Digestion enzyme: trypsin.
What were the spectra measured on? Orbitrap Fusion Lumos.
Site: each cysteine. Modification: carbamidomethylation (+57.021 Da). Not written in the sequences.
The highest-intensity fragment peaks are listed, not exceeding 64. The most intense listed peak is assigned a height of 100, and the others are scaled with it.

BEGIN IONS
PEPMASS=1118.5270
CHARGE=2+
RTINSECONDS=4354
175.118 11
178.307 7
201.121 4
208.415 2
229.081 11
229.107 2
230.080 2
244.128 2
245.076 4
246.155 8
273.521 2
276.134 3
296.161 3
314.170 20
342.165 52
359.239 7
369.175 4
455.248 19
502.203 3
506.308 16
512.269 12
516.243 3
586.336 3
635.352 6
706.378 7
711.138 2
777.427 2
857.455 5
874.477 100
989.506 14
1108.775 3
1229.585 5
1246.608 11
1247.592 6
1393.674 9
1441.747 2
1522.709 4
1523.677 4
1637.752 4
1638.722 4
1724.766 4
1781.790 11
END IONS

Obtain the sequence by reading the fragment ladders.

Converting the precursor at m/z 1118.5270 (2+) to neutral mass gives 2235.039 Da.

y series, read from the C-terminus, starting from water plus a proton (19.018):
y1 175.118: +156.100 = R
y2 246.155: +71.037 = A
y3 359.239: +113.084 = L/I
y4 506.308: +147.069 = F
y5 635.352: +129.044 = E
y6 706.378: +71.026 = A
y7 777.427: +71.049 = A
y8 874.477: +97.050 = P
y9 989.506: +115.029 = D
y11 1246.608: +257.102 = perhaps A + W, or C(+57.02) + P, or E + Q (order unknown)
y12 1393.674: +147.066 = F
y13 1522.709: +129.035 = E
y14 1637.752: +115.043 = D
y15 1724.766: +87.014 = S
y16 1781.790: +57.024 = G
From the final y ion to the whole peptide (MH+): 454.26 = a stretch of undetermined residues

b series, N-terminal residue first, counted from a proton (1.007):
b2 229.081: +228.074 = perhaps M + P, or N + N (order unknown)
b3 342.165: +113.084 = L/I
b4 455.248: +113.083 = L/I
b5 512.269: +57.021 = G

Combined: <228.074>LLGSDEF<257.102>DPAAEFLAR. These steps give only the mass of each gap. Read L as L or I.

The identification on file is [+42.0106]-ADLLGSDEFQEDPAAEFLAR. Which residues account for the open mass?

228.074: [+42.0106]-AD, 228.075 by calculation
257.102: QE, 257.101 by calculation
The whole peptide comes to 2235.033 Da, against 2235.039 measured.

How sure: 99%
Fragment matches: 874.48 (y8); 342.17 (b3); 314.17 (a3); 455.25 (b4); 506.31 (y4); 989.51 (y9); 512.27 (b5); 1781.79 (y16); 229.08 (b2); 175.12 (y1); 1246.61 (y11); 1393.67 (y12); 246.16 (y2); 706.38 (y6); 359.24 (y3); 635.35 (y5); 857.46 (y8-17); 1229.59 (y11-17); 1522.71 (y13); 245.08 (int DE); 369.18 (int PAAE); 1637.75 (y14); 1724.77 (y15); 276.13 (int FQ); 516.24 (int PAAEF); 777.43 (y7)